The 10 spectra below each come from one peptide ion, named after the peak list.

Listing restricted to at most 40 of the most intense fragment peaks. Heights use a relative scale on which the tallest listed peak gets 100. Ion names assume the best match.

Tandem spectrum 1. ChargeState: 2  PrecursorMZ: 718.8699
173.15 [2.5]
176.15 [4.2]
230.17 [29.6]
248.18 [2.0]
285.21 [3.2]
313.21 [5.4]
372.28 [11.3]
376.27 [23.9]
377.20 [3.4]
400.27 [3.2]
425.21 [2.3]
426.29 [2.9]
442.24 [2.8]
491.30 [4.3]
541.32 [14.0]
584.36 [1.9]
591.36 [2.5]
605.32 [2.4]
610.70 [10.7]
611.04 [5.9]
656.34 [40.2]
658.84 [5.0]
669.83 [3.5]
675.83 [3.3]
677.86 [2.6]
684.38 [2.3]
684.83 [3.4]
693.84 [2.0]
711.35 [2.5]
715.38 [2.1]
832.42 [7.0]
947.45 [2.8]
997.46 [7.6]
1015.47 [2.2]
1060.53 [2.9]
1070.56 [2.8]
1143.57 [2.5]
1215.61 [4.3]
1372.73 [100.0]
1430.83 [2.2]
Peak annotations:
376.27,y1
491.30,y2
832.42,y5
947.45,y6
1060.53,y7
377.20,b1
605.32,b3
426.29,b2-CH4SO
541.32,b3-CH4SO
656.34,b4-CH4SO
997.46,b7-CH4SO
230.17,cleaved tag
Best match: (tmt)-M(ox)IDDPEDK(tmt) - 0.90
Elemental formula: C55[13C]8H103N11[15N]2O22S; Species: Nematostella vectensis

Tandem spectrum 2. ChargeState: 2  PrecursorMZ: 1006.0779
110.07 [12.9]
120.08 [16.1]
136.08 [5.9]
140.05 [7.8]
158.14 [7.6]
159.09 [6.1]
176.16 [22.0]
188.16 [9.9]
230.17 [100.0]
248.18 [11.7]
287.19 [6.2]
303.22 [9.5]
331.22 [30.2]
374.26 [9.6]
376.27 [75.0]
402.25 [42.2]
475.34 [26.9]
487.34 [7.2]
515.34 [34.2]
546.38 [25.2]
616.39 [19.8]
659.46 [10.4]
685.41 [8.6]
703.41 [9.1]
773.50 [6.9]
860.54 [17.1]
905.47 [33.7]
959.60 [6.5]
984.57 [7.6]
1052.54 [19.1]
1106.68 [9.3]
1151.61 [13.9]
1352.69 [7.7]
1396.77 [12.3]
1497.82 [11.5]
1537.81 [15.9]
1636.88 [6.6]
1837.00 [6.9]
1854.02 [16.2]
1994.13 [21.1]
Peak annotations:
376.27,y1
475.34,y2
546.38,y3
659.46,y4
773.50,y5
860.54,y6
959.60,y7
1106.68,y8
331.22,b1
402.25,b2
515.34,b3
616.39,b4
703.41,b5
905.47,b7
1052.54,b8
1151.61,b9
1352.69,b11
685.41,b5-H2O
303.22,a1
374.26,a2
487.34,a3
120.08,Imm-F
230.17,cleaved tag
Best match: (tmt)-TALTSSDFVSNLAVK(tmt) - 0.99
Elemental formula: C84[13C]8H153N19[15N]2O28; Species: Nematostella vectensis

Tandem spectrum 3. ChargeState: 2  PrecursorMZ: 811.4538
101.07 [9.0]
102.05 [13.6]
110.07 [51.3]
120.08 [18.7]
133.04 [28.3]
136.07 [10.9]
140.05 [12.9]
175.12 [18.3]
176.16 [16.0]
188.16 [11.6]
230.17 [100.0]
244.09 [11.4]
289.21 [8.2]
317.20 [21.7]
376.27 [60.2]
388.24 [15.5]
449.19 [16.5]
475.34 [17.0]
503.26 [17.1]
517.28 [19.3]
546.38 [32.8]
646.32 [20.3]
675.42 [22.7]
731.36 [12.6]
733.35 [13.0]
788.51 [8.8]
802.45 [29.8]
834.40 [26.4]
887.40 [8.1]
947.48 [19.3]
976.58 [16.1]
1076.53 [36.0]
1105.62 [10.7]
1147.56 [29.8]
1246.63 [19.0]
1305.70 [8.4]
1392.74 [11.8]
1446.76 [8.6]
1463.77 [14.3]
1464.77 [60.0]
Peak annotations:
376.27,y1
475.34,y2
546.38,y3
675.42,y4
788.51,y5
976.58,y7
1105.62,y8
1305.70,y10
317.20,b1
388.24,b2
517.28,b3
646.32,b4
733.35,b5
834.40,b6
947.48,b7
1076.53,b8
1147.56,b9
1246.63,b10
289.21,a1
802.45,p-H2O 2+
102.05,Imm-E
230.17,cleaved tag
Best match: (tmt)-SAEESTIEAVK(tmt) - 0.99
Elemental formula: C64[13C]8H122N14[15N]2O25; Species: Nematostella vectensis

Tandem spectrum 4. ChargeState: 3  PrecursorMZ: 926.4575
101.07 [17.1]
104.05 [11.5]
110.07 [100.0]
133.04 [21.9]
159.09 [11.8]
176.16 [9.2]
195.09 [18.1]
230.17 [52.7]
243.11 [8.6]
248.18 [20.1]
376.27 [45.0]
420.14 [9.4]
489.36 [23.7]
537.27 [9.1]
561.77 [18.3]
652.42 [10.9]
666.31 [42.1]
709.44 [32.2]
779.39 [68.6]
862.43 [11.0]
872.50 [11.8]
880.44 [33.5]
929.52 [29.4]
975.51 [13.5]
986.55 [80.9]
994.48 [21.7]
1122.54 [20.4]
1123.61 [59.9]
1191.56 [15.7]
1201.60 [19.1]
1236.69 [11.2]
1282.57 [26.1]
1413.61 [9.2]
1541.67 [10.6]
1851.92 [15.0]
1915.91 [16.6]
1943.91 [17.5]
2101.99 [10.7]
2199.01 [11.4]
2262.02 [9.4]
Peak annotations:
376.27,y1
489.36,y2
652.42,y3
709.44,y4
872.50,y5
929.52,y6
986.55,y7
1123.61,y8
1236.69,y9
537.27,b2
666.31,b3
779.39,b4
880.44,b5
994.48,b6
1122.54,b7
1282.57,b8
1413.61,b9
1541.67,b10
862.43,b5-H2O
195.09,internal HG
243.11,internal NQ
420.14,internal QC(cam)M
101.07,Imm-Q
104.05,Imm-M
110.07,Imm-H
133.04,Imm-C(cam)
230.17,cleaved tag
Best match: (tmt)-C(cam)FEITNQC(cam)MQLHGGYGYLK(tmt) - 0.99
Elemental formula: C117[13C]8H191N29[15N]2O34S3; Species: Nematostella vectensis

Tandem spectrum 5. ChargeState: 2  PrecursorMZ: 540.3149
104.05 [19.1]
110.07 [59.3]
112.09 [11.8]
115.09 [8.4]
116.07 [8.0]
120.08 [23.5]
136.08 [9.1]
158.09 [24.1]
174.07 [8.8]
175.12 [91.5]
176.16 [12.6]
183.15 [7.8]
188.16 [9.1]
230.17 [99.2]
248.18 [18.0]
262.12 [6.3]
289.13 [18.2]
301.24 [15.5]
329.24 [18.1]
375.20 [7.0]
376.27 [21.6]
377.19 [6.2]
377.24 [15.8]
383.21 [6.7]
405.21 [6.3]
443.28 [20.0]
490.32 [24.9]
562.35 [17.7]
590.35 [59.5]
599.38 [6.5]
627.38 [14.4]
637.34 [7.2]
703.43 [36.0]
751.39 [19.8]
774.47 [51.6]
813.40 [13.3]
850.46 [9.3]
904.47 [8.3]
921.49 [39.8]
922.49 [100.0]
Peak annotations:
175.12,y1
377.19,y3
637.34,y5
751.39,y6
329.24,b1
443.28,b2
590.35,b3
703.43,b4
774.47,b5
158.09,y1-NH3
289.13,y2-NH3
301.24,a1
562.35,a3
262.12,internal NF
375.20,internal NFL
104.05,Imm-M
112.09,Imm-R-NH3
120.08,Imm-F
230.17,cleaved tag
Best match: (tmt)-VNFLAMR - 0.99
Elemental formula: C46[13C]4H83N12[15N]O11S; Species: Nematostella vectensis

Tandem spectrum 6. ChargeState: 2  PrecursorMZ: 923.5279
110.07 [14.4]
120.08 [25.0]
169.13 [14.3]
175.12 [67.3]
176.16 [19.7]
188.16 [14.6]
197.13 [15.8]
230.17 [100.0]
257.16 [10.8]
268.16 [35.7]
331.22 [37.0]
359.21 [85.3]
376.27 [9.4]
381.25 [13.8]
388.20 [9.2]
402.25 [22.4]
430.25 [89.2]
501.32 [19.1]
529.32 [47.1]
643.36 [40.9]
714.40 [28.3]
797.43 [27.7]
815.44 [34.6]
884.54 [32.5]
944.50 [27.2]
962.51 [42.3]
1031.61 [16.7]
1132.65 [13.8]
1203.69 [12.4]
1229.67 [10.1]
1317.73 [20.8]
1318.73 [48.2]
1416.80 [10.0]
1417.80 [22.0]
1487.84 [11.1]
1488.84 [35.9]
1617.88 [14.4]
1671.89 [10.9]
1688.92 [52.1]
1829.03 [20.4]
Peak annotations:
175.12,y1
884.54,y8
1031.61,y9
1132.65,y10
1203.69,y11
1317.73,y12
1416.80,y13
1487.84,y14
359.21,b1
430.25,b2
529.32,b3
643.36,b4
714.40,b5
815.44,b6
962.51,b7
1229.67,b10
257.16,y2-NH3
388.20,y3-NH3
797.43,b6-H2O
944.50,b7-H2O
331.22,a1
402.25,a2
501.32,a3
169.13,internal PV-CO
197.13,internal PV
268.16,internal PVA
381.25,internal PVAL
120.08,Imm-F
230.17,cleaved tag
Best match: (tmt)-EAVNATFPVALVMVR - 0.99
Elemental formula: C81[13C]4H141N20[15N]O22S; Species: Nematostella vectensis

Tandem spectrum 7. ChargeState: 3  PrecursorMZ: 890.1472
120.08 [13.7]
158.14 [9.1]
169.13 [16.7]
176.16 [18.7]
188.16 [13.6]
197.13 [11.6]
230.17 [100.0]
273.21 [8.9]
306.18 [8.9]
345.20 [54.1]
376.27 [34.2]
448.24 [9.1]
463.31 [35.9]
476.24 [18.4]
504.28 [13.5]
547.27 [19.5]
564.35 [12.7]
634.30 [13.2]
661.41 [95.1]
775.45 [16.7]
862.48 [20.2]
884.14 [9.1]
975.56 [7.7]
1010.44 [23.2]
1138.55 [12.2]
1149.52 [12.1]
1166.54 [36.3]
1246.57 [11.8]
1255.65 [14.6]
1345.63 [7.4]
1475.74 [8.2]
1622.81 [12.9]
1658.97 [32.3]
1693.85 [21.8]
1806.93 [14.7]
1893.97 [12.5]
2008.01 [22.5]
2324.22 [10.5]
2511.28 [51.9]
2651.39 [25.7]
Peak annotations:
376.27,y1
463.31,y2
564.35,y3
661.41,y4
775.45,y5
862.48,y6
975.56,y7
1658.97,y13
2324.22,y19
345.20,b1
476.24,b2
547.27,b3
634.30,b4
1010.44,b7
1166.54,b8
1475.74,b11
1622.81,b12
1693.85,b13
1806.93,b14
1893.97,b15
2008.01,b16
1149.52,b8-NH3
1246.57,b9-NH3
1345.63,b10-NH3
448.24,a2
1138.55,a8
884.14,p-H2O 3+
169.13,internal PV-CO
197.13,internal PV
120.08,Imm-F
230.17,cleaved tag
Best match: (tmt)-DMASFNDRPVIFALSNPTSK(tmt) - 0.99
Elemental formula: C113[13C]8H192N28[15N]2O35S

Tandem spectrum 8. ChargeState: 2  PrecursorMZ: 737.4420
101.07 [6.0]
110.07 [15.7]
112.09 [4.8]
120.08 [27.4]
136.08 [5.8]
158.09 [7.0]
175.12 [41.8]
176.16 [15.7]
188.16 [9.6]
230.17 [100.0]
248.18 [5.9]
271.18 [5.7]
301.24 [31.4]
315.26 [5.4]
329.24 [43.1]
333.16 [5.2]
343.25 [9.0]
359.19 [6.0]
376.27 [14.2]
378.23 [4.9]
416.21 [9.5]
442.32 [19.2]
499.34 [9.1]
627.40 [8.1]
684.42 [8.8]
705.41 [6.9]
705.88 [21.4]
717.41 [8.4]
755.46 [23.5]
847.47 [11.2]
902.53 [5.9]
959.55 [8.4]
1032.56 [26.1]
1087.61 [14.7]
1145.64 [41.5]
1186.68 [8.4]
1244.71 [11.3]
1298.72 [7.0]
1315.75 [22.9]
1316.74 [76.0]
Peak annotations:
175.12,y1
847.47,y8
1032.56,y10
1145.64,y11
329.24,b1
442.32,b2
499.34,b3
627.40,b4
684.42,b5
755.46,b6
902.53,b7
959.55,b8
1087.61,b9
1186.68,b10
158.09,y1-NH3
271.18,y2-NH3
301.24,a1
333.16,internal FGQ
101.07,Imm-Q
112.09,Imm-R-NH3
120.08,Imm-F
230.17,cleaved tag
Best match: (tmt)-VLGQGAFGQVLR - 0.99
Elemental formula: C64[13C]4H113N18[15N]O17; Species: Nematostella vectensis

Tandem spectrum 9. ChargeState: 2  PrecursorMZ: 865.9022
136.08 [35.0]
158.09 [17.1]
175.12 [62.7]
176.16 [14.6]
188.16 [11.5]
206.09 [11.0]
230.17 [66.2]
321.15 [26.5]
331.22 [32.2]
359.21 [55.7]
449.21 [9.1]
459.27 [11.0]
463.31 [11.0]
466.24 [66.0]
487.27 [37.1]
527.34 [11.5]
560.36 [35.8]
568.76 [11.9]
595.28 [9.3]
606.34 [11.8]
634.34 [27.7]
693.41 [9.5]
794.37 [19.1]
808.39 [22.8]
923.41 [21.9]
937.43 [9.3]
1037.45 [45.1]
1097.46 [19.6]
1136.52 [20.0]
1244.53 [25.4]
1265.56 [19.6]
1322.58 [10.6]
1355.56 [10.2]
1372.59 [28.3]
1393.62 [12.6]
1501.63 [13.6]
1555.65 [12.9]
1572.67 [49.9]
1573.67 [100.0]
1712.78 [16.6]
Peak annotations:
175.12,y1
466.24,y4
595.28,y5
808.39,y7
937.43,y8
1097.46,y9
1244.53,y10
1372.59,y11
359.21,b1
487.27,b2
634.34,b3
794.37,b4
923.41,b5
1037.45,b6
1136.52,b7
1265.56,b8
1322.58,b9
1393.62,b10
158.09,y1-NH3
321.15,y2-NH3
449.21,y4-NH3
1355.56,y11-NH3
331.22,a1
459.27,a2
606.34,a3
136.08,Imm-Y
230.17,cleaved tag
Best match: (tmt)-EQFC(cam)ENVEGAYR - 0.99
Elemental formula: C71[13C]4H112N19[15N]O25S; Species: Nematostella vectensis

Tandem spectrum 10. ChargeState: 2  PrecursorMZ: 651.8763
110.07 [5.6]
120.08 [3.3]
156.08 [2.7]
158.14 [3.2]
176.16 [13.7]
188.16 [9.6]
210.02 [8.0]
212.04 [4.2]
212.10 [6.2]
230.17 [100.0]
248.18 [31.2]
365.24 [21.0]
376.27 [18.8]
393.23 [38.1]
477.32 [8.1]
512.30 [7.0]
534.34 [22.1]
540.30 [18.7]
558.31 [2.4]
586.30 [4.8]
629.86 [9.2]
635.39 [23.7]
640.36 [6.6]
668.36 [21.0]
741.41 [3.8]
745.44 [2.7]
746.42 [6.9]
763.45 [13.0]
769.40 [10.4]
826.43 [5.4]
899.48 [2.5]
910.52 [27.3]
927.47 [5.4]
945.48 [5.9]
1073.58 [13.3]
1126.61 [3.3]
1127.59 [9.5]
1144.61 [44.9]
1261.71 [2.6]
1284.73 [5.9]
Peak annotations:
376.27,y1
477.32,y2
534.34,y3
635.39,y4
763.45,y5
910.52,y6
393.23,b1
540.30,b2
668.36,b3
769.40,b4
826.43,b5
927.47,b6
745.44,y5-H2O
746.42,y5-NH3
365.24,a1
512.30,a2
640.36,a3
741.41,a4
899.48,a6
120.08,Imm-F
230.17,cleaved tag
Best match: (tmt)-YFQTGTK(tmt) - 0.99
Elemental formula: C55[13C]8H97N11[15N]2O16; Species: Nematostella vectensis

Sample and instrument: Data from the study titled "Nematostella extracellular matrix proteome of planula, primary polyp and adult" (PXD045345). Sample source (organism): Nematostella vectensis. The sample was digested using trypsin. The data come from Q Exactive.